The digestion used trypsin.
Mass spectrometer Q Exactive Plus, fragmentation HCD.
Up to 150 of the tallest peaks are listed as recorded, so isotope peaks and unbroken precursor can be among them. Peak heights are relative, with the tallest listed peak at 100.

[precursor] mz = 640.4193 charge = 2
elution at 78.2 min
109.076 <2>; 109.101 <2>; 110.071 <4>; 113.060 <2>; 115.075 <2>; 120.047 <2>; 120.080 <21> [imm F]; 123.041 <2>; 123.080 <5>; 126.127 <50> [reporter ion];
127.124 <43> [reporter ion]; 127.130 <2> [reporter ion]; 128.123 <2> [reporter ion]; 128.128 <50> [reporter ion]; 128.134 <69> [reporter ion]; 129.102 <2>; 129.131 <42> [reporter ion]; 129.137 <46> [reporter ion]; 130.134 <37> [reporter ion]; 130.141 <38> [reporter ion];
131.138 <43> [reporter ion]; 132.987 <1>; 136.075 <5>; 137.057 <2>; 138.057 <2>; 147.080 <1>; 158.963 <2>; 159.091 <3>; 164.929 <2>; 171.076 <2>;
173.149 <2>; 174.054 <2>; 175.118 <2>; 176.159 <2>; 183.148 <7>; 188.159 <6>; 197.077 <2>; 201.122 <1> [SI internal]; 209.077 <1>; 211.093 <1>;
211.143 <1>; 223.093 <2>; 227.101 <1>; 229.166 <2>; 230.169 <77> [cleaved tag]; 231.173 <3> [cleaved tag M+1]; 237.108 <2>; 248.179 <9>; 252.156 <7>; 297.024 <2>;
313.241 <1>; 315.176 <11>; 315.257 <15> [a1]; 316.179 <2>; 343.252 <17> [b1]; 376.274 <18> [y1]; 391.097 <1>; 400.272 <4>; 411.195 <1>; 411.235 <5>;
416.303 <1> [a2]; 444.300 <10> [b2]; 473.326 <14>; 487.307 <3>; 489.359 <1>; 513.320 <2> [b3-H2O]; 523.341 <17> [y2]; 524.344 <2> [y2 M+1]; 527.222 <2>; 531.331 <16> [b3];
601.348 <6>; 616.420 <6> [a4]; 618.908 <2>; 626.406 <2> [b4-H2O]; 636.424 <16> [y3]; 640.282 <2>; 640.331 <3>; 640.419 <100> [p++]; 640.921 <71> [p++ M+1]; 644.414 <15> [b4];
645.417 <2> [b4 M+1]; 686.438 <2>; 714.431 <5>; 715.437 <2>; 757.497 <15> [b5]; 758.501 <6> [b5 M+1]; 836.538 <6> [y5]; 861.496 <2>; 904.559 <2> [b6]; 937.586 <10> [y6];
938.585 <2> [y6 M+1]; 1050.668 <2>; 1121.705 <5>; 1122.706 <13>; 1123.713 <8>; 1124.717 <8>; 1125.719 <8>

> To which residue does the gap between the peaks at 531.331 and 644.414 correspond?
The distance between the peaks is 113.083, which fits the residue mass of leucine or isoleucine (L/I), 113.084.

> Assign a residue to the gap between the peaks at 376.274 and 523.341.
The residue mass of phenylalanine (F) is 147.068, which matches the gap of 147.067.

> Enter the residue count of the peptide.
7 residues long.

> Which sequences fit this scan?
  [TMT6plex]-LTSILFK[TMT6plex] (prob. 98%)

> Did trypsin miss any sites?
None.

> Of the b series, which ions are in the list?
b1, b2, b3, b4, b5 and b6.